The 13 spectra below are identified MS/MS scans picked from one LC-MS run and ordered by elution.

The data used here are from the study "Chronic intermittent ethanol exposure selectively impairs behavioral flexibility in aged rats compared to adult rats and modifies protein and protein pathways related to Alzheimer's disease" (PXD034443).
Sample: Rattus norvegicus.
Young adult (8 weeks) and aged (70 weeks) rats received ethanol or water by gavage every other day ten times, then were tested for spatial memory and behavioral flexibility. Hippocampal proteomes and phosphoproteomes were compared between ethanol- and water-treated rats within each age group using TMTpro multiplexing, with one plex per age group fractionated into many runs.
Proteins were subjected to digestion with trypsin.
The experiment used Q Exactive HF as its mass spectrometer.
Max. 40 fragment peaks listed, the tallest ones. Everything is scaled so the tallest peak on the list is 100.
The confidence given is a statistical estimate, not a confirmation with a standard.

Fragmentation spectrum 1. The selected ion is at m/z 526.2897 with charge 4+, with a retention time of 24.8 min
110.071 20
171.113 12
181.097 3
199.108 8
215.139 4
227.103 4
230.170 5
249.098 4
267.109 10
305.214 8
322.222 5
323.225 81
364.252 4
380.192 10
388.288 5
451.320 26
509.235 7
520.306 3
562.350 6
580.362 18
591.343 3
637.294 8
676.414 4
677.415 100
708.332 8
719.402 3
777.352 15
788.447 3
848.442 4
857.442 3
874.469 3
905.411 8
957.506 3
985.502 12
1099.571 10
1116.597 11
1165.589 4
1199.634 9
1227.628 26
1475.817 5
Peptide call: [+304.2071]-LEHEQASQPTPEK[+304.2071], probable
Mods: a TMTpro tag on the N-terminus and a TMTpro tag on K13 | Mass error: -0.2 ppm | Explained intensity: 54% | Stretches of unproven order: L1-S7, P9-T10
Peak labels: 451.320 is y1, 580.362 is y2, 677.415 is y3, 1099.571 is b7, 1227.628 is b8, 562.350 is y2-H2O, 1199.634 is a8, 171.113 is int. PT-CO, 181.097 is int. PT-H2O, 199.108 is int. PT, 227.103 is int. PE, 249.098 is int. EH-H2O, 267.109 is int. EH, 110.071 is H immonium, 305.214 is whole tag

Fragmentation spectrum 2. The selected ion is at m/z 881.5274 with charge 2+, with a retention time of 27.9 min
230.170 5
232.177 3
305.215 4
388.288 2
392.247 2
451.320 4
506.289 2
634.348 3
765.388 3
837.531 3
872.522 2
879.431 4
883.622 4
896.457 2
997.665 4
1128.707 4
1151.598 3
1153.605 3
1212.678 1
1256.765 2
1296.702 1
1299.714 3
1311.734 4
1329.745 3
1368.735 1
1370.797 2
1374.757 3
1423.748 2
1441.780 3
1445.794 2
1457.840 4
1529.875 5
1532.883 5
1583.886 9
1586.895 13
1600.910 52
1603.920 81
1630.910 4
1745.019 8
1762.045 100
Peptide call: [+304.2071]-SNQMNK[+304.2071]K[+304.2071], probable
Mods: a TMTpro tag on the N-terminus, a TMTpro tag on K6 and a TMTpro tag on K7 | Mass error: +0.8 ppm | Explained intensity: 39% | Protein match: Dynamin-1 (Dnm1, P21575) | Stretches of unproven order: none
Peak labels: 451.320 is y1, 883.622 is y2, 997.665 is y3, 1128.707 is y4, 1256.765 is y5, 1370.797 is y6, 392.247 is b1, 506.289 is b2, 634.348 is b3, 765.388 is b4, 879.431 is b5, 1311.734 is b6, 872.522 is precursor-H2O²⁺, 1762.045 is precursor, 305.215 is whole tag

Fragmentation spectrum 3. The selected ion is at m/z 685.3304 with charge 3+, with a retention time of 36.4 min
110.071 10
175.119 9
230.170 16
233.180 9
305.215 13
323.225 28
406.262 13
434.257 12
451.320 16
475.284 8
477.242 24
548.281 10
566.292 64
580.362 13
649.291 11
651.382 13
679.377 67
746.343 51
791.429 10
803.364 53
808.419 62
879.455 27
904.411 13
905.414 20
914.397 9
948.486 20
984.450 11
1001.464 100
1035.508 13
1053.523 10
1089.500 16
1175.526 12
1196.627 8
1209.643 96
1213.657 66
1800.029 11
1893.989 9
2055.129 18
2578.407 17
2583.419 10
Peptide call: [+304.2071]-TC[+57.0215]LEASSPTGPGDQSSR, secure
Mods: a TMTpro tag on the N-terminus and carbamidomethylation on C2 | Mass error: -0.6 ppm | Explained intensity: 59% | Protein match: APC membrane recruitment protein 2 (Amer2, A0A0G2JWK6) | Stretches of unproven order: G12-D13, Q14-S16
Peak labels: 175.119 is y1, 477.242 is y4, 649.291 is y6, 746.343 is y7, 803.364 is y8, 904.411 is y9, 1001.464 is y10, 1175.526 is y12, 406.262 is b1, 566.292 is b2, 679.377 is b3, 808.419 is b4, 879.455 is b5, 1053.523 is b7, 548.281 is b2-H2O, 948.486 is b6-H2O, 1035.508 is b7-H2O, 651.382 is a3, 305.215 is whole tag

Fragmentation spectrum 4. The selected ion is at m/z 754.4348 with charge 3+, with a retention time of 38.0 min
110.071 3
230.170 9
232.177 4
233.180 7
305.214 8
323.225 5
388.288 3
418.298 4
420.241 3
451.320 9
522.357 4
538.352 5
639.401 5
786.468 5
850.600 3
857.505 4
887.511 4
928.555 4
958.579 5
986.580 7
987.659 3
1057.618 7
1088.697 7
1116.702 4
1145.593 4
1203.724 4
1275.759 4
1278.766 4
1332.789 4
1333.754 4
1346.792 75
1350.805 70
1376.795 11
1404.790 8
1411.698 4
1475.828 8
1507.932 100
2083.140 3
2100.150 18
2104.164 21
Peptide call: [+304.2071]-LK[+304.2071]HEC[+57.0215]GAAFTSK[+304.2071], secure
Mods: a TMTpro tag on the N-terminus, a TMTpro tag on K2, carbamidomethylation on C5 and a TMTpro tag on K12 | Mass error: +0.3 ppm | Explained intensity: 20% | Stretches of unproven order: C5-G6
Peak labels: 451.320 is y1, 538.352 is y2, 639.401 is y3, 786.468 is y4, 857.505 is y5, 1145.593 is y8, 1411.698 is y10, 418.298 is b1, 850.600 is b2, 987.659 is b3, 1116.702 is b4, 1333.754 is b6, 1404.790 is b7, 1475.828 is b8, 1376.795 is a7, 110.071 is H immonium, 305.214 is whole tag

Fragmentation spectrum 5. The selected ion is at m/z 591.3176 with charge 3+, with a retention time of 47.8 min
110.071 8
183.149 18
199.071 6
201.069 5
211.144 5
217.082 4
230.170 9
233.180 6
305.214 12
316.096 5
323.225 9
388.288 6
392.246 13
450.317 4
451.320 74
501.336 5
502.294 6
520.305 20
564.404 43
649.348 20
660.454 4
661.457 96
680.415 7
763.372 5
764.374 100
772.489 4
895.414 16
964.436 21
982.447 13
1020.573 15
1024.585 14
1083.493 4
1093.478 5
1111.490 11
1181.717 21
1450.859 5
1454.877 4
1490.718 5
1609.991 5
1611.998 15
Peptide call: [+304.2071]-SQEDMSEPLK[+304.2071], secure
Mods: a TMTpro tag on the N-terminus and a TMTpro tag on K10 | Mass error: -0.5 ppm | Explained intensity: 76% | Protein match: CLIP-associating protein 2 (Clasp2, Q99JD4) | Stretches of unproven order: none
Peak labels: 451.320 is y1, 564.404 is y2, 661.457 is y3, 392.246 is b1, 520.305 is b2, 649.348 is b3, 764.374 is b4, 895.414 is b5, 982.447 is b6, 1111.490 is b7, 772.489 is y4-H2O, 502.294 is b2-H2O, 964.436 is b6-H2O, 1093.478 is b7-H2O, 1083.493 is a7, 183.149 is int. PL-CO, 199.071 is int. SE-H2O, 211.144 is int. PL, 217.082 is int. SE, 305.214 is whole tag

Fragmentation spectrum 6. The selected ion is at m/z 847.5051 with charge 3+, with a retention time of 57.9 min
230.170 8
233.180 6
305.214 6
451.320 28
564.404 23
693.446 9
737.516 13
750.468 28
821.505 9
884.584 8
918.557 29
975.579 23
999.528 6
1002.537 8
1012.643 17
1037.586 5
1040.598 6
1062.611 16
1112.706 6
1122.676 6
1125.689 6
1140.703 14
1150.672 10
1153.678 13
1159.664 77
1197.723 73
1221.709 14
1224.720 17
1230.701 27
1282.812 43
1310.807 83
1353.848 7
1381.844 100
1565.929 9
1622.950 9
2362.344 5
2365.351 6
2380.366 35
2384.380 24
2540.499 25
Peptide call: [+304.2071]-K[+304.2071]FQQGIAPSGPAGELK[+304.2071], secure
Mods: a TMTpro tag on the N-terminus, a TMTpro tag on K1 and a TMTpro tag on K16 | Mass error: -0.4 ppm | Explained intensity: 80% | Protein match: Nucleobindin-2 (Nucb2, Q9JI85) | Stretches of unproven order: none
Peak labels: 451.320 is y1, 564.404 is y2, 693.446 is y3, 750.468 is y4, 821.505 is y5, 918.557 is y6, 975.579 is y7, 1062.611 is y8, 1159.664 is y9, 1230.701 is y10, 737.516 is b1, 884.584 is b2, 1012.643 is b3, 1140.703 is b4, 1197.723 is b5, 1310.807 is b6, 1381.844 is b7, 1565.929 is b9, 1622.950 is b10, 1112.706 is a4, 1282.812 is a6, 1353.848 is a7, 2540.499 is precursor, 305.214 is whole tag

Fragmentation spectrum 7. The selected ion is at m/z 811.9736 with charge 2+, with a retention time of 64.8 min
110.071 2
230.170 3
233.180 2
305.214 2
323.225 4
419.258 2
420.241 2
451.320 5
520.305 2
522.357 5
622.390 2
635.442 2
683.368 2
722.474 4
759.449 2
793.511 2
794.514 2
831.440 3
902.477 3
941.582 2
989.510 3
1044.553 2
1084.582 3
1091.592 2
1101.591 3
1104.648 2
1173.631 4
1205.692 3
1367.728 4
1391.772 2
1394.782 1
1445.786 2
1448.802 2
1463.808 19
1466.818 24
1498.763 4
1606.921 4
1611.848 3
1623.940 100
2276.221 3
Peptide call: [+304.2071]-NTYFASIAK[+304.2071], probable
Mods: a TMTpro tag on the N-terminus and a TMTpro tag on K9 | Mass error: +0.1 ppm | Explained intensity: 12% | Protein match: Medium-chain specific acyl-CoA dehydrogenase, mitochondrial (Acadm, P08503) | Stretches of unproven order: none
Peak labels: 451.320 is y1, 522.357 is y2, 635.442 is y3, 722.474 is y4, 793.511 is y5, 419.258 is b1, 520.305 is b2, 683.368 is b3, 1101.591 is b7, 305.214 is whole tag

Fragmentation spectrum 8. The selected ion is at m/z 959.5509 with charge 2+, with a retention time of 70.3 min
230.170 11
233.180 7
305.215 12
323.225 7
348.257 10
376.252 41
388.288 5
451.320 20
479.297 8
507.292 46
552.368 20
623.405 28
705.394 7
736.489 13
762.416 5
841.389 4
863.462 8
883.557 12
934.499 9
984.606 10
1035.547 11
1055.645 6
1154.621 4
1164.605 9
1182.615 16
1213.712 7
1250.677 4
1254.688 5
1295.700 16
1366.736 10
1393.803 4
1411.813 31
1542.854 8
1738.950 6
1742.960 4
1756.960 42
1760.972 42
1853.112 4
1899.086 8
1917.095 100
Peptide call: [+304.2071]-AMPTGTATFIATK[+304.2071], secure
Mods: a TMTpro tag on the N-terminus and a TMTpro tag on K13 | Mass error: -0.9 ppm | Explained intensity: 60% | Protein match: Transforming growth factor, beta receptor associated protein 1 (Tgfbrap1, A0A0G2JV19) | Stretches of unproven order: P3-T4
Peak labels: 451.320 is y1, 552.368 is y2, 623.405 is y3, 736.489 is y4, 883.557 is y5, 984.606 is y6, 1055.645 is y7, 1213.712 is y9, 1411.813 is y11, 1542.854 is y12, 376.252 is b1, 507.292 is b2, 705.394 is b4, 762.416 is b5, 863.462 is b6, 934.499 is b7, 1035.547 is b8, 1182.615 is b9, 1295.700 is b10, 1366.736 is b11, 1393.803 is y11-H2O, 1164.605 is b9-H2O, 348.257 is a1, 479.297 is a2, 1154.621 is a9, 305.215 is whole tag

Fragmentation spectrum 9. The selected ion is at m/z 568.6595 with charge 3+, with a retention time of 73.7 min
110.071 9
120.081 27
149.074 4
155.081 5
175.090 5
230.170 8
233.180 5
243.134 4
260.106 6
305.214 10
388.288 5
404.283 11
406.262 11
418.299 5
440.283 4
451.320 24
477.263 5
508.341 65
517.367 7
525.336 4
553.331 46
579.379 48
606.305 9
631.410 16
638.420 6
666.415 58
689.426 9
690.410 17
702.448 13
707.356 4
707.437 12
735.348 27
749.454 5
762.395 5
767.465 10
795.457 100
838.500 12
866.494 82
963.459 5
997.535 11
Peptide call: [+304.2071]-TFLEAMQAGK[+304.2071], secure
Mods: a TMTpro tag on the N-terminus and a TMTpro tag on K10 | Mass error: -0.4 ppm | Explained intensity: 79% | Protein match: Ankyrin repeat domain 63 (Ankrd63, A0A8I6AAG2) | Stretches of unproven order: none
Peak labels: 451.320 is y1, 508.341 is y2, 579.379 is y3, 707.437 is y4, 406.262 is b1, 553.331 is b2, 666.415 is b3, 795.457 is b4, 866.494 is b5, 997.535 is b6, 689.426 is y4-H2O, 690.410 is y4-NH3, 525.336 is a2, 638.420 is a3, 767.465 is a4, 838.500 is a5, 243.134 is int. LE, 260.106 is int. MQ, 120.081 is F immonium, 305.214 is whole tag

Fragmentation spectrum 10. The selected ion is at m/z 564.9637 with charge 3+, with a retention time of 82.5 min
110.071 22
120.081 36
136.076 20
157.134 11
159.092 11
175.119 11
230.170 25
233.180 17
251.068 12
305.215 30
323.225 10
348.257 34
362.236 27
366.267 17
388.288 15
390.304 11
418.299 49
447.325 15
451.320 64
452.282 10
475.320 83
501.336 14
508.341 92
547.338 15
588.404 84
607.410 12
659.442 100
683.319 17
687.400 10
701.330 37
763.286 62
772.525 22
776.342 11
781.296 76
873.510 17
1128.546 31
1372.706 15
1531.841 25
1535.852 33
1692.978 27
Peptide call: [+304.2071]-LEWAIDEDELR, probable
Mods: a TMTpro tag on the N-terminus | Mass error: +0.1 ppm | Explained intensity: 14% | Protein match: Pleckstrin and Sec7 domain containing 2 (Psd2, A0ABK0L6K1) | Stretches of unproven order: W3-I5, D6-L10
Peak labels: 175.119 is y1, 776.342 is y6, 418.299 is b1, 547.338 is b2, 1128.546 is y9-H2O, 390.304 is a1, 159.092 is W immonium, 305.215 is whole tag

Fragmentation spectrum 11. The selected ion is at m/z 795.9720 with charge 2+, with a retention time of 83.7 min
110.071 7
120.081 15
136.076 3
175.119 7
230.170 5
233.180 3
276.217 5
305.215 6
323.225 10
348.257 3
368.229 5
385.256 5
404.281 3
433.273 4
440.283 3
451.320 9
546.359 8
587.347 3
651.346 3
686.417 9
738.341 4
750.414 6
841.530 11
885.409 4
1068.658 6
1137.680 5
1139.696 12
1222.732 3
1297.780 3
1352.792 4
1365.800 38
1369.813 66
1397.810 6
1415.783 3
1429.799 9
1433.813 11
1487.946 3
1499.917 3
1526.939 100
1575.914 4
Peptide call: [+304.2071]-M[+15.9949]AGAVPVFIPLR, secure
Mods: a TMTpro tag on the N-terminus and oxidation on M1 | Mass error: +0.4 ppm | Explained intensity: 21% | Protein match: Kynurenine--oxoglutarate transaminase 3 (Kyat3, Q58FK9) | Stretches of unproven order: G3-A4, P6-I9, P10-L11
Peak labels: 175.119 is y1, 385.256 is y3, 841.530 is y7, 1068.658 is y10, 1139.696 is y11, 651.346 is b4, 750.414 is b5, 368.229 is y3-NH3, 587.347 is b4-CH4SO, 686.417 is b5-CH4SO, 120.081 is F immonium, 305.215 is whole tag

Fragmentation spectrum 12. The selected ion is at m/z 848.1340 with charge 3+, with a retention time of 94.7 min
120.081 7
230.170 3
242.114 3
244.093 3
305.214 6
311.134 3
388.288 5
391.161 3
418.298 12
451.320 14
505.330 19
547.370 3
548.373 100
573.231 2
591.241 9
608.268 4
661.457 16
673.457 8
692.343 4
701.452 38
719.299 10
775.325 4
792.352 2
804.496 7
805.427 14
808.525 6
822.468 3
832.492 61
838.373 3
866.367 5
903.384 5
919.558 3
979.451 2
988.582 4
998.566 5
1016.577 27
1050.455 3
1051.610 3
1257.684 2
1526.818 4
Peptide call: [+304.2071]-LSPVMPSPGSSFDQFLPK[+304.2071], secure
Mods: a TMTpro tag on the N-terminus and a TMTpro tag on K18 | Mass error: +0.1 ppm | Explained intensity: 83% | Protein match: LIM domain 7 (Lmo7, A0ABK0LP56) | Stretches of unproven order: P3-V4, P6-S7, P8-S10, S11-F12, D13-Q14
Peak labels: 451.320 is y1, 548.373 is y2, 661.457 is y3, 808.525 is y4, 1051.610 is y6, 1526.818 is y11, 418.298 is b1, 505.330 is b2, 701.452 is b4, 832.492 is b5, 1016.577 is b7, 1257.684 is b10, 919.558 is y5-NH3, 998.566 is b7-H2O, 673.457 is a4, 804.496 is a5, 988.582 is a7, 242.114 is int. SPG, 244.093 is int. DQ, 391.161 is int. FDQ, 591.241 is int. PGSSFD, 120.081 is F immonium, 305.214 is whole tag

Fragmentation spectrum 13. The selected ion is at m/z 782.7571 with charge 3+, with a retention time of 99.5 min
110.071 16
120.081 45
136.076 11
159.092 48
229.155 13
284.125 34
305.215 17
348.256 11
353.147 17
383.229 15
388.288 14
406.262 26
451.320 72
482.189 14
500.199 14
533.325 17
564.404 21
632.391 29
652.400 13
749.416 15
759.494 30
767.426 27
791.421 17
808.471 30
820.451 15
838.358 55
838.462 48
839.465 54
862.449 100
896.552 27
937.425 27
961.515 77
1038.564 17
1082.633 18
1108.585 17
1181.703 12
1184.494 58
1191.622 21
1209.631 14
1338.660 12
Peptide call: [+304.2071]-DLVDDVFTVTEDEIK[+304.2071], secure
Mods: a TMTpro tag on the N-terminus and a TMTpro tag on K15 | Mass error: -0.2 ppm | Explained intensity: 44% | Protein match: Serine racemase (Srr, Q76EQ0) | Stretches of unproven order: D1-L2, T10-E11, D12-E13
Peak labels: 451.320 is y1, 564.404 is y2, 808.471 is y4, 1038.564 is y6, 533.325 is b2, 632.391 is b3, 862.449 is b5, 961.515 is b6, 1108.585 is b7, 1209.631 is b8, 791.421 is y11-H2O²⁺, 1191.622 is b8-H2O, 120.081 is F immonium, 305.215 is whole tag